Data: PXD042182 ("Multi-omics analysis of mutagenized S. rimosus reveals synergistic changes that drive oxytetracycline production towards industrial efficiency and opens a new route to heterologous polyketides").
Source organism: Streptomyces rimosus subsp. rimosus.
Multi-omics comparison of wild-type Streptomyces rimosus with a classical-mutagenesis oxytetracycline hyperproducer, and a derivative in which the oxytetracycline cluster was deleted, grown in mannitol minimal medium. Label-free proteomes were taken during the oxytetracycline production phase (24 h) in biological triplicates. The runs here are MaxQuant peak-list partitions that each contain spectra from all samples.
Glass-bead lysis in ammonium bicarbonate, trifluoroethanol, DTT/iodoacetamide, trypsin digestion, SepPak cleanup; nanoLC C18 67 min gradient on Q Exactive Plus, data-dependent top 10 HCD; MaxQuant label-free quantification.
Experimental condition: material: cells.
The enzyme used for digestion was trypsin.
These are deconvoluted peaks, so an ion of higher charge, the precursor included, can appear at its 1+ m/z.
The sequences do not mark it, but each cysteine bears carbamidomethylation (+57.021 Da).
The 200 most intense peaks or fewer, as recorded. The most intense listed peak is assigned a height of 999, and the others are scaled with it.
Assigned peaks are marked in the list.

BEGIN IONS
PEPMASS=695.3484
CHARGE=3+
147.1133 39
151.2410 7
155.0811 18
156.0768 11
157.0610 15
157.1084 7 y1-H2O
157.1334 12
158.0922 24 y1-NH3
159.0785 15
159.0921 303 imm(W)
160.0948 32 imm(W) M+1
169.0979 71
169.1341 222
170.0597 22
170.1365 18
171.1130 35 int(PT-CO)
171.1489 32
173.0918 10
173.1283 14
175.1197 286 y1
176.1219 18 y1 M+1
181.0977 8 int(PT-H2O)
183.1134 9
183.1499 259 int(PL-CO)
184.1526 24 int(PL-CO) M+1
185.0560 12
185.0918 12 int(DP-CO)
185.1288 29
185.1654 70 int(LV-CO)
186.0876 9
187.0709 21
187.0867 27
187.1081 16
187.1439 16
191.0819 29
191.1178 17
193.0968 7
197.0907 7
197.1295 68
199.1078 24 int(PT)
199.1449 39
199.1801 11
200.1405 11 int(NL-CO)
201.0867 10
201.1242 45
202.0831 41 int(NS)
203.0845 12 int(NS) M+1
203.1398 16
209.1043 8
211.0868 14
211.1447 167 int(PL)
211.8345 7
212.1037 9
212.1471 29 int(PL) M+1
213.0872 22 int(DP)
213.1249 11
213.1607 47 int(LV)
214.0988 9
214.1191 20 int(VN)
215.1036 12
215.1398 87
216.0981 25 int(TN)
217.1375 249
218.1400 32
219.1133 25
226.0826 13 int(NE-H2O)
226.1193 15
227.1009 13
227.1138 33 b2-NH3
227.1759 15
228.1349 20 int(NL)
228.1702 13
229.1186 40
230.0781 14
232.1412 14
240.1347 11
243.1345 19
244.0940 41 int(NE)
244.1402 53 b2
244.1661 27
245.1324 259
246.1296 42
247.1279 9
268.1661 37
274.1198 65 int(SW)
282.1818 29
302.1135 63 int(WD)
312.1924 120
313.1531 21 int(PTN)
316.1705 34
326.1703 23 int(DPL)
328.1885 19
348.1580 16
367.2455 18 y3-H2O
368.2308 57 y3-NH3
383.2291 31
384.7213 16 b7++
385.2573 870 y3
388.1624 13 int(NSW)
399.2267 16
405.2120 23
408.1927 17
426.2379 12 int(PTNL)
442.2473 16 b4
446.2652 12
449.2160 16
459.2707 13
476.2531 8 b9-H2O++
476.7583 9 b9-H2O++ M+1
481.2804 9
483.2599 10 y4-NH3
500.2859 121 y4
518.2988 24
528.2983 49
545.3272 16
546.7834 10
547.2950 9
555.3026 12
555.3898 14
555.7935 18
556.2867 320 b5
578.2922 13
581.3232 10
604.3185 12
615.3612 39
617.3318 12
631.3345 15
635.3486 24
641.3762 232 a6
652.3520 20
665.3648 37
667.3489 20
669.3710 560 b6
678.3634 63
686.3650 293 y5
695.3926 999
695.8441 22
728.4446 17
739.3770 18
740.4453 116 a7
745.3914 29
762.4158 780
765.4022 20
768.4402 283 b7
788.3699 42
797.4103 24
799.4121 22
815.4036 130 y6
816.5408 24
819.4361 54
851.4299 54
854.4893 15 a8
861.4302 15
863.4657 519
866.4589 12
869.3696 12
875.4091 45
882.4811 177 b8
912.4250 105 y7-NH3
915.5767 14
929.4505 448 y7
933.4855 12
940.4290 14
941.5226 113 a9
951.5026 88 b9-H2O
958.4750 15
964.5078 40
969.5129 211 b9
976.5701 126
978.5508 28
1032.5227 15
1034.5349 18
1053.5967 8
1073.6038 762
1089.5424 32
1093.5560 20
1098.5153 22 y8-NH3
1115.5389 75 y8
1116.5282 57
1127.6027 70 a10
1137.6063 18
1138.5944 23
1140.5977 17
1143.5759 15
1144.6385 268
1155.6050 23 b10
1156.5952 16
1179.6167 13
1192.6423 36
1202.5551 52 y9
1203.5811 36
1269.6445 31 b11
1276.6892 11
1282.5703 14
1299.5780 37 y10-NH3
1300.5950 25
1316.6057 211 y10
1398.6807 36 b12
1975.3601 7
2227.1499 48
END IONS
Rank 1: SRPTNLVNSWNEWDPLR
Estimated probability: 99%
Calculated monoisotopic mass: 2083.0235 Da; Precursor error: -0.1 ppm; Bond coverage: 13 of 16; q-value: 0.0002; Protein: Inosamine-phosphate amidinotransferase 1 (strB1, A0ABY3ZDF8); Observed mass: 2083.023 Da; Residues whose order the peaks leave open: S1-R2, P3-T4, P15-L16